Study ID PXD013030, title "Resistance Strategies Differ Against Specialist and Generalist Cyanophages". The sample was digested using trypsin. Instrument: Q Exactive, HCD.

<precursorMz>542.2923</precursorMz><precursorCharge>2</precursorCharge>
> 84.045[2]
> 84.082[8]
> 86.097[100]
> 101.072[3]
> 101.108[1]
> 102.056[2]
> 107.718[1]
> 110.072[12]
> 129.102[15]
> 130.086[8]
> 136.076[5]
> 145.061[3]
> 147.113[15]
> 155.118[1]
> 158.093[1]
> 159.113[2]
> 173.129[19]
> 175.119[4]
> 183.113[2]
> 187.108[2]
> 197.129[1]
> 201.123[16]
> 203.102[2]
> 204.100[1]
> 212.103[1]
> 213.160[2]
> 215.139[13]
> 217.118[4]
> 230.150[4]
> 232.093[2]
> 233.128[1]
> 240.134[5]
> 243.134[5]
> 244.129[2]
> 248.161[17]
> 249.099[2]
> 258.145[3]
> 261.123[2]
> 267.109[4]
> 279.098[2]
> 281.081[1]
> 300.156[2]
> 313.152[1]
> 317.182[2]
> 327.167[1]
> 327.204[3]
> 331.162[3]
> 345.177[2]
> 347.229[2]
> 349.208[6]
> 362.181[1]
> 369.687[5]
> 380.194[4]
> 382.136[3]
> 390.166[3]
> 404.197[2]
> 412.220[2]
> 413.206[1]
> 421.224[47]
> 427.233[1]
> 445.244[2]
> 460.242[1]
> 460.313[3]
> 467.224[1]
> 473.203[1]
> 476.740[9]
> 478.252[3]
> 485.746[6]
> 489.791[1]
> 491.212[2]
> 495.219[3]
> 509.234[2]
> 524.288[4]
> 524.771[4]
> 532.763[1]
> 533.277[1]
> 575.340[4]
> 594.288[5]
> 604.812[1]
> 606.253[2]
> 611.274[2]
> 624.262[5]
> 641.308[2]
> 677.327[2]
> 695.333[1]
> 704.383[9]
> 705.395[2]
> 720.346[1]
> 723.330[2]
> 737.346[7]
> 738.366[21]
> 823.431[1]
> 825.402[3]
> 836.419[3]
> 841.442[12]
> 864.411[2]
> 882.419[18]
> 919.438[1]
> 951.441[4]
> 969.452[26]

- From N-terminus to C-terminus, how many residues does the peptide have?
  Number of residues: 9.

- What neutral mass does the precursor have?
  1082.570 Da [(m/z − 1.00728) × 2].

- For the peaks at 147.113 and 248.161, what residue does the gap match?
  Gap 101.048: threonine (T), residue mass 101.048.

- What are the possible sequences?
  LEHEDLVTK (90%)

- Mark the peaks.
  147.113 (y(1)), 248.161 (y(2)), 347.229 (y(3)), 460.313 (y(4)), 575.340 (y(5)), 704.383 (y(6)), 841.442 (y(7)), 421.224 (y(7) 2+), 485.746 (y(8) 2+), 243.134 (b(2)), 380.194 (b(3)), 509.234 (b(4)), 624.262 (b(5)), 737.346 (b(6)), 836.419 (b(7)), 129.102 (y(1)-H2O), 130.086 (y(1)-NH3), 230.150 (y(2)-H2O), 823.431 (y(7)-H2O), 412.220 (y(7)-H2O 2+), 476.740 (y(8)-H2O 2+), 362.181 (b(3)-H2O), 606.253 (b(5)-H2O), 215.139 (a(2)), 533.277 (prec-H2O 2+), 173.129 (VT-CO internal), 183.113 (VT-H2O internal), 201.123 (VT internal), 213.160 (LV internal), 249.099 (EH-H2O internal), 267.109 (EH internal), 382.136 (HED internal), 495.219 (HEDL internal), 84.045 (imm(E-H2O)), 84.082 (imm(K-NH3)), 86.097 (imm(L/I)), 101.108 (imm(K)), 102.056 (imm(E)), 110.072 (imm(H))

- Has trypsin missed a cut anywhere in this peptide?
  None were missed.

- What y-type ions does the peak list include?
  y1, y2, y3, y4, y5, y6, y7 and y8.